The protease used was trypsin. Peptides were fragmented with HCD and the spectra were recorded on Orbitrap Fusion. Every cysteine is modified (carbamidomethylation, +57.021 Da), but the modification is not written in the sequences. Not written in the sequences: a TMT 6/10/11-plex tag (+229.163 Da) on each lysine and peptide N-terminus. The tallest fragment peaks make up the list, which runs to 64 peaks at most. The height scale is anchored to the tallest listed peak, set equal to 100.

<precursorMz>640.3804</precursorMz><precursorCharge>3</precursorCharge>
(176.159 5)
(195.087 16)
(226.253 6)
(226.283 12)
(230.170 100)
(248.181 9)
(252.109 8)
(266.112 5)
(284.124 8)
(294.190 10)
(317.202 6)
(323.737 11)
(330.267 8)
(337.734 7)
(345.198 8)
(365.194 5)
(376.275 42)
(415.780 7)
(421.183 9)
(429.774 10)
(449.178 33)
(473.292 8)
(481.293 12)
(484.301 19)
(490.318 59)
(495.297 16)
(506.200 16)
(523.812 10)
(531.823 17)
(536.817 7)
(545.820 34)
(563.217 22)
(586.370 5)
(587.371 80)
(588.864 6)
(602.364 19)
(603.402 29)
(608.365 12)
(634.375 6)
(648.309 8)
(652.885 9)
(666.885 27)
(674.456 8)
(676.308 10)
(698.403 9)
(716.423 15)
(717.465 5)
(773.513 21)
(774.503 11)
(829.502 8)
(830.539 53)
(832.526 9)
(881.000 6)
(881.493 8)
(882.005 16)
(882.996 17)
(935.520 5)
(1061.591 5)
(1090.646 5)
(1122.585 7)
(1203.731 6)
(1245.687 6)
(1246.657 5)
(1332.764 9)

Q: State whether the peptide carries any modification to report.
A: No modifications to list.

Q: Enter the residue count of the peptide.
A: A total of 11 residues.

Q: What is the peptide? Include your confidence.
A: SKPSMTLEPNK
Estimated probability: 99%

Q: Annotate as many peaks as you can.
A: 230.170 intact tag, 294.190 y3++, 317.202 b1, 337.734 b2++, 376.275 y1, 429.774 b4++, 473.292 y2-NH3, 490.318 y2, 495.297 b5++, 536.817 b6-H2O++, 545.820 b6++, 587.371 y3, 602.364 b7++, 634.375 precursor-H2O+++, 666.885 b8++, 674.456 b2, 698.403 y4-H2O, 716.423 y4, 829.502 y5, 1061.591 y7, 1090.646 b6, 1203.731 b7, 1245.687 y9, 1332.764 b8

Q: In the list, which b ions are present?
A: b1, b2, b4, b5, b6, b7 and b8.

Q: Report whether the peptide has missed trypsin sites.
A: No site was missed.